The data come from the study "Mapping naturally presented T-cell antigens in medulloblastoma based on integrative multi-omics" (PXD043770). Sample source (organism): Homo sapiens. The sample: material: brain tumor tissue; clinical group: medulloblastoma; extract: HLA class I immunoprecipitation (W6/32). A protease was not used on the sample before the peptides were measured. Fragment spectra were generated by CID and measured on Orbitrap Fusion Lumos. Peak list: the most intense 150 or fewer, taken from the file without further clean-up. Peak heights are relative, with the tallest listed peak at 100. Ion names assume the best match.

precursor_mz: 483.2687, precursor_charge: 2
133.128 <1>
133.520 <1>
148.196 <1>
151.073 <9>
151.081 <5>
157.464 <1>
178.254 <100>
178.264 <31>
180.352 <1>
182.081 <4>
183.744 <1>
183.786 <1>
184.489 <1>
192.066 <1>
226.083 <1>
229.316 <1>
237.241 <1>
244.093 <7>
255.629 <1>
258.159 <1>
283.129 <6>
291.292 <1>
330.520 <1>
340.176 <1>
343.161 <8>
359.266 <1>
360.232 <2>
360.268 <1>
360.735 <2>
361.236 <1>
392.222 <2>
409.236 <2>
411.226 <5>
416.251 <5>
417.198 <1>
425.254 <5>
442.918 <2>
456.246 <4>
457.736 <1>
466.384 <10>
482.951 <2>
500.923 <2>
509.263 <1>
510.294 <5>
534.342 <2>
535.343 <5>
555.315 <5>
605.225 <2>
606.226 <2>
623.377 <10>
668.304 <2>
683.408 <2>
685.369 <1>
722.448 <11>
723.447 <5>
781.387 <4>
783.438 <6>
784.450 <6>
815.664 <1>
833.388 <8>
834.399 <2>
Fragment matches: 182.081 y1 | 283.129 y2 | 411.226 y3 | 510.294 y4 | 623.377 y5 | 722.448 y6 | 244.093 b2 | 343.161 b3 | 456.246 b4 | 555.315 b5 | 683.408 b6 | 784.450 b7 | 226.083 b2-H2O | 723.447 y6 13C
Sequences that fit:
- NEVLVKTY, confident
Modifications: none | Elemental formula: C44H72N10O14 | Backbone bonds with an ion: 6 of 7 | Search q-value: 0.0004 | Protein match: Nucleosome assembly protein 1-like 3 (NAP1L3, Q99457) | Protein positions: 370-377 | Species: Homo sapiens | Observed mass: 964.523 Da | Order not shown by the fragments: N1-E2